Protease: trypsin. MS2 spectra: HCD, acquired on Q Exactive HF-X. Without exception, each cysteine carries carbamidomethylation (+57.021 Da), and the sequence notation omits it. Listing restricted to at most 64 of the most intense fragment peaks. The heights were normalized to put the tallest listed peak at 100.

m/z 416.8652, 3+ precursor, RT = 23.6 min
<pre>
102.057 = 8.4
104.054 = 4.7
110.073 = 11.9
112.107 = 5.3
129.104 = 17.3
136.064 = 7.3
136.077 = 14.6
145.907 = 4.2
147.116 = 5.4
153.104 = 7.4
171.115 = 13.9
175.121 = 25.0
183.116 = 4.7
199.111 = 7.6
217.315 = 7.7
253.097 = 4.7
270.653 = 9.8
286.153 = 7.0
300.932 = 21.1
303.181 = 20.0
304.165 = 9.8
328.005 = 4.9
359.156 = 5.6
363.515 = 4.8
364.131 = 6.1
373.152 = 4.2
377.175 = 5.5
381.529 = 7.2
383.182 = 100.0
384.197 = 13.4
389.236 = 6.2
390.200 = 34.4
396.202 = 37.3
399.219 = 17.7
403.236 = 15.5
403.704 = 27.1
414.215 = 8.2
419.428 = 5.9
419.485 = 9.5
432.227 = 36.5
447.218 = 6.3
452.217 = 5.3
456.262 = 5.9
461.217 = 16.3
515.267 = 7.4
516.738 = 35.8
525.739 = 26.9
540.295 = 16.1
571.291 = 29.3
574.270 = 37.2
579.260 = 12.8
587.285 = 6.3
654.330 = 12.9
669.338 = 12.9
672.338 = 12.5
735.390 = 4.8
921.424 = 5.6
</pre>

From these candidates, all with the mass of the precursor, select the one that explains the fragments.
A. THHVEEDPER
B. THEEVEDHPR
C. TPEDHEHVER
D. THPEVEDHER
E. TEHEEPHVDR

It is C, TPEDHEHVER.

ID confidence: 0.99
Fragment matches:
383.182,y9+++
574.270,y9++
516.738,y8-H2O++
403.704,y6++
525.739,y8++
175.121,y1+
461.217,y7++
540.295,y4+
403.236,y3+
171.115,a2+
669.338,y5+
110.073,imm H
270.653,y4++
304.165,y2+
102.057,imm E
199.111,b2+
286.153,y2-H2O+
921.424,y7+
452.217,y7-H2O++